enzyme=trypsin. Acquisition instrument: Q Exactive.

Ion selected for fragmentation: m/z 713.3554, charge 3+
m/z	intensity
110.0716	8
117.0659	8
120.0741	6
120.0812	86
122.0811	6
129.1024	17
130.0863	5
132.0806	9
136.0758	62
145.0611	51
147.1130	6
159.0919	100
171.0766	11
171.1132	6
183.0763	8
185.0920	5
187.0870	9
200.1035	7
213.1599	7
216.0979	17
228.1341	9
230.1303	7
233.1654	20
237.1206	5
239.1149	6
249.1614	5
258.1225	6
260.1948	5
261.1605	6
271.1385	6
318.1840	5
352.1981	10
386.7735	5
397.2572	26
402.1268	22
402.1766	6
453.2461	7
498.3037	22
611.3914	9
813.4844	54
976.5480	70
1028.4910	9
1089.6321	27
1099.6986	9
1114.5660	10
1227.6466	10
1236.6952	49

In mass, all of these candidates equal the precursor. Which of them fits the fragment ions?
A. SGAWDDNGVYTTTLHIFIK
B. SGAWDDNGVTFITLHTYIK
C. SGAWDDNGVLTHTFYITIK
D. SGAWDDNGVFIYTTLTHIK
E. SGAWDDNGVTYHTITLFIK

Pick D, SGAWDDNGVFIYTTLTHIK. b and y ions that find a matching peak: 6 for A, 6 for B, 6 for C, 12 for D and 6 for E.

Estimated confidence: very high, 99%
Assignments:
ion	m/z
y1	147.1130
y2	260.1948
y3	397.2572
y4	498.3037
y5	611.3914
y7	813.4844
y8	976.5480
y9	1089.6321
y10	1236.6952
b2	145.0611
b3	216.0979
b4	402.1766
y1-H2O	129.1024
y1-NH3	130.0863
a2	117.0659
int AW-CO	230.1303
int FI-CO	233.1654
int TH	239.1149
int AW	258.1225
int FI	261.1605
int NGV	271.1385
int LTH	352.1981
int DDNG	402.1268
int TLTH	453.2461
imm(H)	110.0716
imm(F)	120.0812
imm(Y)	136.0758
imm(W)	159.0919